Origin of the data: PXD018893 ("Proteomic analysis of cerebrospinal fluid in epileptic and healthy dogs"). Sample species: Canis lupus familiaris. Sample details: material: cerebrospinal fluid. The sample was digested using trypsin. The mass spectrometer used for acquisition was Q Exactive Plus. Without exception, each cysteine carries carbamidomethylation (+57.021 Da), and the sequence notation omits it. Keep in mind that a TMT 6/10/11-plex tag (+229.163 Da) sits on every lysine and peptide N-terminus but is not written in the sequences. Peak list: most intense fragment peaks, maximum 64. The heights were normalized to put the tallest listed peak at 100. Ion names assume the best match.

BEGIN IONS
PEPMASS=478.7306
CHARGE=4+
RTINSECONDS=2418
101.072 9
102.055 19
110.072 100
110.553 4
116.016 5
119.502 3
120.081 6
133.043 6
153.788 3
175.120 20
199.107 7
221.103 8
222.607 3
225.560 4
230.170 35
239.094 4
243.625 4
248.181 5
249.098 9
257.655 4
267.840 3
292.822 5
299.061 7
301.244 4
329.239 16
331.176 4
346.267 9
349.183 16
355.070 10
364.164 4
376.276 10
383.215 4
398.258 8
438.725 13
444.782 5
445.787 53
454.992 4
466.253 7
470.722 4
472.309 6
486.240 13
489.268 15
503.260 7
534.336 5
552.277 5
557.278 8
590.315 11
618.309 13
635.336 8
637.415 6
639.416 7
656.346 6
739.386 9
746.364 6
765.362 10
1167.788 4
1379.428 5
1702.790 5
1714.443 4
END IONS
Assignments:
immonium Q 101.072
immonium E 102.055
immonium H 110.072
immonium C(cam) 133.043
y1 175.120
cleaved tag 230.170
y4^2 243.625
a1 301.244
b1 329.239
y3-H2O 331.176
y3 349.183
y8-CH4SO^2 438.725
y8^2 470.722
y4 486.240
b2 489.268
y5 557.278
a3 590.315
b3 618.309
y6 656.346
y7-CH4SO 739.386
b4 746.364
Best candidate: VCEQPEHM[Oxidation]VAHSSR
Confidence: firm, 99%
Molecular formula: C75[13C]4H127N24[15N]O26S2
Monoisotopic mass: 1910.8930 Da
Precursor mass error: +0.2 ppm
Bond coverage: 10 of 13
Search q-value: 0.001
Protein: Alpha-2-macroglobulin (A2M, A0A8C0PDB0)
Observed mass: 1910.893 Da
Order not shown by the fragments: P5-E6, H7-M8